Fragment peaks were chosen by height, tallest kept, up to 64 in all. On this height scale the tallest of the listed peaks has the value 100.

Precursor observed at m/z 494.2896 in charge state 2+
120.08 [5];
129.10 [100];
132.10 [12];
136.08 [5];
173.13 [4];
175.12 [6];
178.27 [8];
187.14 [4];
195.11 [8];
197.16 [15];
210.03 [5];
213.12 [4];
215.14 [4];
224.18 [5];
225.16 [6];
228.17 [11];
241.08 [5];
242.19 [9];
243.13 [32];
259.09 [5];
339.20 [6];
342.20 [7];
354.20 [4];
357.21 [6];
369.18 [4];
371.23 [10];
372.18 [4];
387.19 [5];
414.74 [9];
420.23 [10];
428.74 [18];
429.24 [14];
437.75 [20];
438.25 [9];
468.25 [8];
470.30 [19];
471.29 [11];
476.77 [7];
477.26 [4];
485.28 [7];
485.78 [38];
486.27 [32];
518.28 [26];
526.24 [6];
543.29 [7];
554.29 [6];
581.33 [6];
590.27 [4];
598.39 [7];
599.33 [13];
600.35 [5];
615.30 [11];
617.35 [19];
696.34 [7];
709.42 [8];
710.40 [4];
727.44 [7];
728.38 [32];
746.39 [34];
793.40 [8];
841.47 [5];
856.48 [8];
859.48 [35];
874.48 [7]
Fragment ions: {"y1": 132.10, "b2-18": 224.18, "b2-17": 225.16, "VK internal": 228.17, "EE-18 internal": 241.08, "b2": 242.19, "y2-18": 243.13, "EE internal": 259.09, "EVK-18 internal": 339.20, "LEV internal": 342.20, "b3-17": 354.20, "EVK internal": 357.21, "b3": 371.23, "y3-18": 372.18, "b7-17^2": 420.23, "b7^2": 428.74, "b4": 470.30, "parent-18^2": 485.28, "parent-17^2": 485.78, "y4": 518.28, "b5": 598.39, "y5": 617.35, "b6-18": 709.42, "b6": 727.44, "y6-18": 728.38, "y6": 746.39, "y7-18": 841.47, "b7": 856.48, "y7": 859.48}
Best match: KLEVKEEL
How sure: 99%
Mods: none
Molecular formula: C44H78N10O15
Intensity explained: 51%
Bond coverage: 7 of 7
Species: Mus musculus
Residues the ladder does not order: none

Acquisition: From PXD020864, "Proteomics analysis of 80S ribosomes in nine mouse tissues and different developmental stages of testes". Source species: Mus musculus. The study profiles the protein composition of 80S monosomes purified from nine adult mouse tissues to look for tissue-specific ribosome heterogeneity. It also profiles testes at 1, 2, 3 and 4 weeks after birth to follow ribosome composition during testis development. Sample conditions: material: testis; time: adult; extract: 80S ribosome (monosome) proteins. Peptides were generated by digestion with trypsin. For these measurements the instrument was Orbitrap Fusion Lumos and fragmentation was done by HCD.